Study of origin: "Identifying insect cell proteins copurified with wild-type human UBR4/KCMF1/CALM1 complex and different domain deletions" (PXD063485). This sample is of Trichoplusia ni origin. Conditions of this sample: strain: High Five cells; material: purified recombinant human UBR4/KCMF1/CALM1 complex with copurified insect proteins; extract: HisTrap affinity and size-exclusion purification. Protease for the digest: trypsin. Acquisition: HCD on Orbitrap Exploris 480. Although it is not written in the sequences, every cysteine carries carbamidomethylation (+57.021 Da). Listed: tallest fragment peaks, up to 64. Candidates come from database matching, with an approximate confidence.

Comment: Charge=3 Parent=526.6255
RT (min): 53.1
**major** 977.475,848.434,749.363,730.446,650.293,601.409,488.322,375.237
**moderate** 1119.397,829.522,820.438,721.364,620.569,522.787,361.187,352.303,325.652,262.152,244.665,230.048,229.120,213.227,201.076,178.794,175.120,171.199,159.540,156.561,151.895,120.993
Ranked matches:
#1 SGGRYEVVELILSR | 0.99
PTMs: none; Precursor error: -1.7 ppm; Backbone bonds with an ion: 8 of 13; Organism: Trichoplusia ni; Observed mass: 1576.855 Da
Peaks accounted for: {"y1": 175.120, "internal EV": 229.120, "y4^2": 244.665, "y2": 262.152, "b6^2": 325.652, "y3": 375.237, "y4": 488.322, "y5": 601.409, "b6": 650.293, "a7": 721.364, "y6": 730.446, "b7": 749.363, "a8": 820.438, "y7": 829.522, "b8": 848.434, "b9": 977.475}